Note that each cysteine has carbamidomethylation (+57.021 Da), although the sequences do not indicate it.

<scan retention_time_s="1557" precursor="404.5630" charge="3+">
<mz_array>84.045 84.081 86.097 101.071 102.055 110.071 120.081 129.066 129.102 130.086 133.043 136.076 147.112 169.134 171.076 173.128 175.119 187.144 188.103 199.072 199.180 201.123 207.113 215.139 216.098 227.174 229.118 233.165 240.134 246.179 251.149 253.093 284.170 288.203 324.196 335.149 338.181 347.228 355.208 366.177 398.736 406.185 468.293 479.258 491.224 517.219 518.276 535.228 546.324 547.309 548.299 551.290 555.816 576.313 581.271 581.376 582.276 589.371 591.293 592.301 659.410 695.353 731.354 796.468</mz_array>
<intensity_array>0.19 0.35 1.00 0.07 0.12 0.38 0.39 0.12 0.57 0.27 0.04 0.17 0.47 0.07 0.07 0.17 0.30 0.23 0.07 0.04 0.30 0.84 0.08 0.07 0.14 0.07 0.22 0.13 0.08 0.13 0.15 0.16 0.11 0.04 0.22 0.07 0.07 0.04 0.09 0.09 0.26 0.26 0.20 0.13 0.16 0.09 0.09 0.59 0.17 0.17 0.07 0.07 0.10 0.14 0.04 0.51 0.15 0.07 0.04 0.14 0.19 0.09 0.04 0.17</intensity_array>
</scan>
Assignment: TNTVHLSNVVK (confident, 99%)
Modified residues: none
Formula: C52H90N16O17
Calculated monoisotopic mass: 1210.6670 Da
Source protein: Putative alpha-L-fucosidase (100121222, A0A7M7LJH5)
Species: Nasonia vitripennis
Observed mass: 1210.667 Da
Stretches of unproven order: T3-V4, S7-N8
Assigned peaks: 84.081: K-NH3 immonium, 86.097: L/I immonium, 110.071: H immonium, 129.102: y1-H2O+, 130.086: y1-NH3+, 147.112: y1+, 173.128: y3++, 188.103: a2+, 199.072: b2-NH3+, 216.098: b2+, 246.179: y2+, 338.181: int TVH, 398.736: y7++, 546.324: y5+, 555.816: y10++, 659.410: y6+, 796.468: y7+
Likely co-fragmented peptide: ILHDPVEACR (3+, m/z 403.87): 175.119: y1+, 227.174: b2+, 335.149: y2+, 406.185: y3+, 479.258: b4+, 535.228: y4+, 576.313: b5+, 731.354: y6+

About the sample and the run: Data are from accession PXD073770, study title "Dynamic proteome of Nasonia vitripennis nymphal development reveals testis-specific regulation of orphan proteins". This sample is of Nasonia vitripennis origin. Enzymatic digestion was performed using trypsin. The instrument used was Q Exactive HF.